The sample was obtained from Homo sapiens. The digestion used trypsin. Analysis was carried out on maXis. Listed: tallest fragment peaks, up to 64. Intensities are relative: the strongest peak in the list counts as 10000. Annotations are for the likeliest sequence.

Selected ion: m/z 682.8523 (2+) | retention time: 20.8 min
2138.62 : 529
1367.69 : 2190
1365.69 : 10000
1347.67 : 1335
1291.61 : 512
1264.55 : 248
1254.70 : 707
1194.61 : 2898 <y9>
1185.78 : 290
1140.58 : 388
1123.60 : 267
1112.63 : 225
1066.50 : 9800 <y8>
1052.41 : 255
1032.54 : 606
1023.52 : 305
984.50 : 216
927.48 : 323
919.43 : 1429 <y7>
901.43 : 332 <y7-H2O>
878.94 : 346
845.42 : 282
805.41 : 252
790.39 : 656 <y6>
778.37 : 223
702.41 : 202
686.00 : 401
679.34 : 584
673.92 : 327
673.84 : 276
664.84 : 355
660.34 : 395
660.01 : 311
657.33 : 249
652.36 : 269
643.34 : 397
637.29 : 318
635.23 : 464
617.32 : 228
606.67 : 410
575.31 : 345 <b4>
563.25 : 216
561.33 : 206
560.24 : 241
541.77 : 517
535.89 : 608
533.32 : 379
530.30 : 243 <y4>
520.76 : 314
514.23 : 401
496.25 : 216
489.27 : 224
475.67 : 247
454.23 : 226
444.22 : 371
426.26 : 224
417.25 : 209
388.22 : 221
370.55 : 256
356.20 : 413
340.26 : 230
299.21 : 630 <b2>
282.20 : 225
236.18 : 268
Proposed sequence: (cam)-IKFEMEQNLR - 0.70; IK(cam)FEMEQNLR - 0.10